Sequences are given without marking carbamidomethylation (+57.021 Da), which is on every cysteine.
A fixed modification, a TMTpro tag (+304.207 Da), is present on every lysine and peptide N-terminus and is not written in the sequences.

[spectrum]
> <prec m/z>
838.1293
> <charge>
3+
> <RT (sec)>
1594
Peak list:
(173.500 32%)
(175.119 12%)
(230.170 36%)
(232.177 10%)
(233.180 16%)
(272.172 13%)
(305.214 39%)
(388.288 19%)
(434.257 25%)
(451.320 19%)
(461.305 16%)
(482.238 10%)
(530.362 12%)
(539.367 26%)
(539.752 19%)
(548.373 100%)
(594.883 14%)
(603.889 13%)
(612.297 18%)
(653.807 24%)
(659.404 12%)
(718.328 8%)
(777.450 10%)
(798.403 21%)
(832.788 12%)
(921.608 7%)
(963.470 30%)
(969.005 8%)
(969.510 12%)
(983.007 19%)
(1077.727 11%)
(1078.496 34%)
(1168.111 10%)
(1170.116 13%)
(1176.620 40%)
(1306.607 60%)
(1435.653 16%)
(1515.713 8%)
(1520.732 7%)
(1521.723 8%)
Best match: EEREDDIDEPKPK (firm, 99%)
Chemical formula: C90[13C]21H181N21[15N]6O37
Monoisotopic mass: 2511.3638 Da
Intensity explained: 60%
Precursor neutral mass: 2511.366 Da
Residues the ladder does not order: E2-D5, I7-D8, P10-K11
Assignments: 305.21 (whole tag) | 434.26 (b1) | 451.32 (y1) | 482.24 (b5^2) | 530.36 (y2-H2O) | 539.37 (y4^2) | 539.75 (b6^2) | 548.37 (y2) | 594.88 (y5-H2O^2) | 603.89 (y5^2) | 653.81 (b8^2) | 659.40 (int(EPK)) | 718.33 (b9^2) | 963.47 (b5) | 983.01 (b11^2) | 1077.73 (y4) | 1078.50 (b6) | 1306.61 (b8) | 1435.65 (b9)

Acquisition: The sample was sourced from Rattus norvegicus. Experimental condition: material: whole brain. The digesting enzyme was trypsin. Instrument: Orbitrap Fusion (fragmentation by HCD).